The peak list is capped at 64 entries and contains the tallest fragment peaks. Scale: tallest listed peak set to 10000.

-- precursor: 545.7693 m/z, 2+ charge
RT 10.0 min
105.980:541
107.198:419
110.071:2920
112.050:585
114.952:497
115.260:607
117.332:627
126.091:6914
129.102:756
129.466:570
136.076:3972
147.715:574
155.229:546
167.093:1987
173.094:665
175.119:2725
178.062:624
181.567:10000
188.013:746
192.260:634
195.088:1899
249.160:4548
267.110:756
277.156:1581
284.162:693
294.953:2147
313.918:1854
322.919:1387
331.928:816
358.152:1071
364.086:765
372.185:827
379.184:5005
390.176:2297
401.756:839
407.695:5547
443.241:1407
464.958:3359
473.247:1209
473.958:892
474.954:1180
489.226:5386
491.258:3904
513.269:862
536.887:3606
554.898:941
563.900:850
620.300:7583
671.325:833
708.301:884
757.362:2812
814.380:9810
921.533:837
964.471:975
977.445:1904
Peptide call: LYGHESTQR
Chance of being right: 99%
Other possibilities: -
Modifications: none | Precursor mass error: +3.4 ppm | Intensity explained: 55% | Backbone bonds with an ion: 6 of 8 | Order not shown by the fragments: S6-Q8
Identified fragments: 110.071 [imm H], 136.076 [imm Y], 167.093 [GH-CO internal], 175.119 [y1], 195.088 [GH internal], 249.160 [a2], 267.110 [HE internal], 277.156 [b2], 358.152 [YGH internal], 379.184 [y6++], 407.695 [y7++], 473.247 [y4-H2O], 489.226 [y8++], 491.258 [y4], 620.300 [y5], 757.362 [y6], 814.380 [y7], 977.445 [y8]

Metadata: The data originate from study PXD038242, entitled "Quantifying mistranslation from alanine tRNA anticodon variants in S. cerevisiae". The biological source of the sample is Saccharomyces cerevisiae. Recorded for this sample: material: cells; medium: medium lacking leucine and uracil. Digestion of the proteins employed trypsin. The spectra come from Orbitrap Eclipse, and fragmentation was by HCD.